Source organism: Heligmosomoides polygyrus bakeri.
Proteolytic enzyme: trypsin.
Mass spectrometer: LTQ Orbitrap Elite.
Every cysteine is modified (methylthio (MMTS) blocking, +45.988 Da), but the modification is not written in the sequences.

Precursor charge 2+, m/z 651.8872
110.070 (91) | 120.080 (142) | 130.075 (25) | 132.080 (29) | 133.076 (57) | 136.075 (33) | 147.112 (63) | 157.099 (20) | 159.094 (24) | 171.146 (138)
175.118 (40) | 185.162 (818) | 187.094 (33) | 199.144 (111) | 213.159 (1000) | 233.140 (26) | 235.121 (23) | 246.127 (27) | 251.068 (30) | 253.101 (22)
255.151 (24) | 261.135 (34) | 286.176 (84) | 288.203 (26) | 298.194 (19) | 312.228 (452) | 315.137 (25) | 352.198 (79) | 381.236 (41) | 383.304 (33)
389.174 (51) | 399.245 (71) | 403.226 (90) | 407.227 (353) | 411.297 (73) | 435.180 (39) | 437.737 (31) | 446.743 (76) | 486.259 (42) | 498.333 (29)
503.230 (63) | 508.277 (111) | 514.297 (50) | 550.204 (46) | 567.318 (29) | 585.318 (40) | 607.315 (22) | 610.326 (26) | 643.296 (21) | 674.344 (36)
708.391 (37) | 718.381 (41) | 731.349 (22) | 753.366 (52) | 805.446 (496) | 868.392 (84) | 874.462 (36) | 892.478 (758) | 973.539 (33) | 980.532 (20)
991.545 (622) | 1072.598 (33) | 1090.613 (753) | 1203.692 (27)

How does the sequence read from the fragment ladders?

The precursor ion at m/z 651.8872 carries charge 2+, so its neutral mass is 1301.760 Da.

We read the y series from the C-terminus, starting from water plus a proton (19.018):
y1 147.112: +128.094 = K
y3 407.227: +260.115 = a gap (could be L/I + M(+15.99), or P + Y, in either order)
y4 508.277: +101.050 = T
y6 708.391: +200.114 = a gap (could be L/I + S, or T + V, in either order)
y7 805.446: +97.055 = P
y8 892.478: +87.032 = S
y9 991.545: +99.067 = V
y10 1090.613: +99.068 = V
y11 1203.692: +113.079 = L/I
Interval from the last y ion to the full peptide (MH+): 99.08 = V

Stepping through the b ions from the N-terminus, beginning from a proton (1.007):
b2 213.159: +212.152 = a gap (could be L/I + V, in either order)
b3 312.228: +99.069 = V
b4 411.297: +99.069 = V
b5 498.333: +87.036 = S

From these steps alone: VLVVSP(200.114 Da)T(260.115 Da)K. Read L as L or I.

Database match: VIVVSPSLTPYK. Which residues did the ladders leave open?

Gap 200.114 -> SL (200.116)
Gap 260.115 -> PY (260.116)
The peptide's calculated mass is 1301.759 Da.

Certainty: high, 99%
Marked peaks:
y1 147.112
y3 407.227
y4 508.277
y6 708.391
y7 805.446
y7++ 403.226
y8 892.478
y8++ 446.743
y9 991.545
y10 1090.613
y11 1203.692
b2 213.159
b3 312.228
b4 411.297
b5 498.333
y8-H2O 874.462
y8-H2O++ 437.737
y9-H2O 973.539
y10-H2O 1072.598
a2 185.162
a4 383.304
int. VV 199.144
int. VVS 286.176
immonium Y 136.075